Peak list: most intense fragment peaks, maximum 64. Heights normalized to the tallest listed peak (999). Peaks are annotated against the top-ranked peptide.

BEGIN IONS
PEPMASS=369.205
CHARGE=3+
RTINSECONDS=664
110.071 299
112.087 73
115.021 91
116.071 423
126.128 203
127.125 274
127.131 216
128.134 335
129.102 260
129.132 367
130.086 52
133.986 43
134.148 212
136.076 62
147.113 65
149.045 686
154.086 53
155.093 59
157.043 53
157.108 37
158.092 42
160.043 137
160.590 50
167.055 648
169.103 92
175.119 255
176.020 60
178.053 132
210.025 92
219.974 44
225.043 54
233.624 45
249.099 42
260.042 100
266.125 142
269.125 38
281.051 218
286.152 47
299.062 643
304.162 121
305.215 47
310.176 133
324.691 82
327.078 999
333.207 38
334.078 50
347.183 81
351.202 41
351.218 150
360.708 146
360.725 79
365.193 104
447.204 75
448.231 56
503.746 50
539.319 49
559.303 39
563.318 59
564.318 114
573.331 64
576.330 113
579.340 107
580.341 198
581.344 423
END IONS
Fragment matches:
y(1) +K 147.113
y(2) +Y 310.176
y(4) +TK 539.319
b(2) +HQ 266.125
b(3) +V 365.193
b(4)++ +T 233.624
y(1)-H2O 129.102
y(1)-NH3 130.086
b(2)-NH3 249.099
b(3)-H2O 347.183
b(4)-H2O 448.231
imm(H) 110.071
imm(Y) 136.076
Best candidate: HQVTTTKYK
Estimated confidence: probable, 90%
Modified residues: none
Elemental formula: C49H80N14O15
Calculated monoisotopic mass: 1104.5928 Da
Bonds covered: 6 of 8
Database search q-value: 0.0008
Neutral mass: 1104.593 Da
Residues the ladder does not order: H1-Q2, T6-K7

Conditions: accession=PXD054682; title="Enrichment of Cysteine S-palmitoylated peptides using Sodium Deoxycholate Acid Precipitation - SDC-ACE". The study's record names Acyrthosiphon pisum and Mus musculus. The sample: material: tissue membrane protein fraction (pooled TMT mix of six tissues); tmt channels: kidney, heart, brain, liver, brown adipose tissue, white adipose tissue (2 replicates each), tissue mixture; extract: SDC-ACE enriched de-palmitoylated peptides; method: TMTpro labelling, high pH RP fractionation, Orbitrap Exploris 480, HCD; fraction: high pH fraction 03. enzyme=trypsin. Fragmented using HCD.